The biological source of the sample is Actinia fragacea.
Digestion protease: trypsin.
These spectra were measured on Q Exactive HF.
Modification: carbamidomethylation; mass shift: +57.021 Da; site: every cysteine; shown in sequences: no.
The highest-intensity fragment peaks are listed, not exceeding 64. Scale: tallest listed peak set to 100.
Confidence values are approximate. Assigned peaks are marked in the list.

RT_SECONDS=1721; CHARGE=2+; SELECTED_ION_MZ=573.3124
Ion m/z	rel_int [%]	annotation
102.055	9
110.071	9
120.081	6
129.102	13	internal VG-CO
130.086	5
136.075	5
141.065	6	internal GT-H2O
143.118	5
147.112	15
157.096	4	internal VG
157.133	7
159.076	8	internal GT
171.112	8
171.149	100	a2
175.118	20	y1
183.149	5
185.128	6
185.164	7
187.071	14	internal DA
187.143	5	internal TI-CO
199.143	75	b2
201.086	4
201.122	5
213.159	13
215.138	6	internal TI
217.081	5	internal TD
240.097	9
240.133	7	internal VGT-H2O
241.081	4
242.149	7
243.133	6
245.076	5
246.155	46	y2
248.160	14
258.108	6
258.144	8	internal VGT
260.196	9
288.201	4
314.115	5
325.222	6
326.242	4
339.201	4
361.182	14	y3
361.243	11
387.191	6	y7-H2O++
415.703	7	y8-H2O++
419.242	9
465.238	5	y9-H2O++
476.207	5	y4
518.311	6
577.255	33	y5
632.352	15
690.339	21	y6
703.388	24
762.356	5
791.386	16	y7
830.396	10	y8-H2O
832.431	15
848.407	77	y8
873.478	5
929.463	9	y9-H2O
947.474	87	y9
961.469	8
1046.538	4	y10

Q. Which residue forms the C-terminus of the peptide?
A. Arginine [R].

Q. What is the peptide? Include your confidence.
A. VVVGTITDDAR (confidence 99%)

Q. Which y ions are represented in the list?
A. y1, y2, y3, y4, y5, y6, y7, y8, y9 and y10.